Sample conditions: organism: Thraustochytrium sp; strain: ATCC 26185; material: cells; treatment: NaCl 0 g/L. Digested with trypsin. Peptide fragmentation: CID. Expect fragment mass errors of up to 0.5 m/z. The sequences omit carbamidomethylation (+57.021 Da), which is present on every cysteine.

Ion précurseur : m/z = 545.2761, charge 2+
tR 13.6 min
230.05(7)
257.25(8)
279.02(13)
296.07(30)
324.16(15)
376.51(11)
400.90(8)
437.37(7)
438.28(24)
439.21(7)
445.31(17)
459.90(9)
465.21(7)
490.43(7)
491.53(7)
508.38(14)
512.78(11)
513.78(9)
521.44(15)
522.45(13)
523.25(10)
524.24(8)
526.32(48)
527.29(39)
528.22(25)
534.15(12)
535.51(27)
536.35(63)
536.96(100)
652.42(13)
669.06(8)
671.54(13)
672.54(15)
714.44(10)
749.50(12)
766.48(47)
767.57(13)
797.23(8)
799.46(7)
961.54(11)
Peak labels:
- y3, 376.51
- y5, 652.42
- y6, 766.48
- y7^2+, 465.21
- b2, 324.16
- b3, 438.28
- b5, 714.44
- y2-H2O, 257.25
- y4-H2O, 521.44
- y6-NH3, 749.50
- b4-NH3, 534.15
- b6-H2O, 797.23
- a2, 296.07
- precursor-H2O^2+, 536.35
- b3 isotope, 439.21
- y6 isotope, 767.57
Proposed sequence: CYNLYTKK (highly likely)
Monoisotopic mass: 1088.5325 Da
Explained intensity: 40%
Bonds covered: 4 of 7
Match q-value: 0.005
Order not fixed by the main ion series: L4-Y5, T6-K8